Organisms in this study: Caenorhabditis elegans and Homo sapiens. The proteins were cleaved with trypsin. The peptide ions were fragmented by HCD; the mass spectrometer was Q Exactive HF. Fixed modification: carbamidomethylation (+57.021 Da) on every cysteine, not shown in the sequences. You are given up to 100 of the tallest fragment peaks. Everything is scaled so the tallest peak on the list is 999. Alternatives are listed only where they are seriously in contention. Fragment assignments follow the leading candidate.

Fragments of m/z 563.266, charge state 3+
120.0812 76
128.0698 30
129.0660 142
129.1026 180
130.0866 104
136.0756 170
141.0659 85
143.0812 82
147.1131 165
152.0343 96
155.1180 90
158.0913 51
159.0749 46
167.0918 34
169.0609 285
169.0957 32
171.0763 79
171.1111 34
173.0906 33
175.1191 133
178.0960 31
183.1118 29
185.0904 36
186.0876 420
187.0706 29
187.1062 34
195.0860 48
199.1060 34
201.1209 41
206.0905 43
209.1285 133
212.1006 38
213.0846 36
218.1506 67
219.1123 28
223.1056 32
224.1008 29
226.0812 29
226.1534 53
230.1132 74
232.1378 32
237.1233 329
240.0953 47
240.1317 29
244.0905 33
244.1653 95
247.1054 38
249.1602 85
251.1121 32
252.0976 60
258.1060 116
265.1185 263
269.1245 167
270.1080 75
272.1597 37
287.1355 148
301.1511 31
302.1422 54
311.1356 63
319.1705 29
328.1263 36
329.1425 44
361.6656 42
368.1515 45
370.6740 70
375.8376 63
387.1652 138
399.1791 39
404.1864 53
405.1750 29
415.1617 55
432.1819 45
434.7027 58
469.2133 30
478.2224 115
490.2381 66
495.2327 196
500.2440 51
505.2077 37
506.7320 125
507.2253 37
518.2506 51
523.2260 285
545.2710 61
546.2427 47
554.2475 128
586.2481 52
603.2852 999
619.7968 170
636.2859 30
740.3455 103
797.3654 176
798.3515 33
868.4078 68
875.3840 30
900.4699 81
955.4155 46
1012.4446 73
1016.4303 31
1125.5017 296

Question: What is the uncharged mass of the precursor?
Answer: A neutral mass of 1686.776 Da follows from (m/z − 1.00728) × 3.

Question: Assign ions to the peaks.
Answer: 175.1191 -> y1, 232.1378 -> y2, 319.1705 -> y3, 490.2381 -> y5, 603.2852 -> y6, 302.1422 -> y6++, 740.3455 -> y7, 370.6740 -> y7++, 797.3654 -> y8, 399.1791 -> y8++, 868.4078 -> y9, 434.7027 -> y9++, 955.4155 -> y10, 478.2224 -> y10++, 1012.4446 -> y11, 506.7320 -> y11++, 1125.5017 -> y12, 619.7968 -> y13++, 186.0876 -> b2, 287.1355 -> b3, 586.2481 -> y6-NH3, 361.6656 -> y7-H2O++, 469.2133 -> y10-H2O++, 554.2475 -> y12-H2O++, 169.0609 -> b2-NH3, 269.1245 -> b3-H2O, 270.1080 -> b3-NH3, 432.1819 -> b4-H2O, 545.2710 -> b5-H2O, 158.0913 -> a2, 129.0660 -> internal AG, 141.0659 -> internal SA-H2O, 143.0812 -> internal P[+15.9949]G-CO, 159.0749 -> internal SA, 167.0918 -> internal GH-CO, 171.0763 -> internal P[+15.9949]G, 195.0860 -> internal GH, 230.1132 -> internal QT, 237.1233 -> internal TY-CO, 247.1054 -> internal TY-H2O, 251.1121 -> internal HP[+15.9949], 258.1060 -> internal P[+15.9949]GS, 265.1185 -> internal TY, 523.2260 -> internal P[+15.9949]GSAGH, 136.0756 -> Y immonium

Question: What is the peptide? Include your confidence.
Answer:
1. GQTYLP[+15.9949]GSAGHP[+15.9949]GNSGR	highly likely

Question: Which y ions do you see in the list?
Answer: y1, y2, y3, y5, y6, y7, y8, y9, y10, y11, y12 and y13.

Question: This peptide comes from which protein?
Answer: Nematode cuticle collagen N-terminal domain-containing protein (col-106, Q8MXT6, Caenorhabditis elegans), residues 201 to 217.